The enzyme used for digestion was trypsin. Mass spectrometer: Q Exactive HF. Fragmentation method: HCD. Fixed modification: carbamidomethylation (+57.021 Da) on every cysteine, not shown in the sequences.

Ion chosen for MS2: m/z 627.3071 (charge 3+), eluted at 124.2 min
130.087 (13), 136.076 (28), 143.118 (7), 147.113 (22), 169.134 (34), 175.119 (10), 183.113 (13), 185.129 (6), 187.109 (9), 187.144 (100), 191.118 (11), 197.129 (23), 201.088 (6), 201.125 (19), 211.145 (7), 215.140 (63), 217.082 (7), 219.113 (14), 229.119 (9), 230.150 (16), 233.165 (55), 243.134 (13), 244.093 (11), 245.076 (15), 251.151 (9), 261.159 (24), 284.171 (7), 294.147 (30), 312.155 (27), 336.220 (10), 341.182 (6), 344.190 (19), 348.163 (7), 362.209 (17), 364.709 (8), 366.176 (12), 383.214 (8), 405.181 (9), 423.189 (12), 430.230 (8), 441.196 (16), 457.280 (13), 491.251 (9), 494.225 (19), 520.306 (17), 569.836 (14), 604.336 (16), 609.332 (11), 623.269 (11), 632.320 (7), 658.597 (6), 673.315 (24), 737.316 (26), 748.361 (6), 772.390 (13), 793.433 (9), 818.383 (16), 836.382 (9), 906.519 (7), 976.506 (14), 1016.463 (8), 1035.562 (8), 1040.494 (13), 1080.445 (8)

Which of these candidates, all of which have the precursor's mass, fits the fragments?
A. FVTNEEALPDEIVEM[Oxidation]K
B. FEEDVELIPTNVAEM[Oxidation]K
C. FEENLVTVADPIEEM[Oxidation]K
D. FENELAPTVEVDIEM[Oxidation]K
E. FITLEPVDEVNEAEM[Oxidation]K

Answer E: FITLEPVDEVNEAEM[Oxidation]K. Matched b and y ion counts: 3 for A, 4 for B, 3 for C, 3 for D and 11 for E.

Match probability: 99%
Fragment assignments: a2 233.165, y2 294.147, internal PVD 312.155, y6 737.316, y6-CH4SO 673.315, b2 261.159, y1 147.113, y4 494.225, b3-H2O 344.190, b3 362.209, y7-H2O 818.383, internal EPVD 441.196, y2-CH4SO 230.150, b5 604.336, b4-H2O 457.280, y1-NH3 130.087, y3 423.189, y5 623.269, y7 836.382, y3-H2O 405.181, y4-CH4SO 430.230, y9 1080.445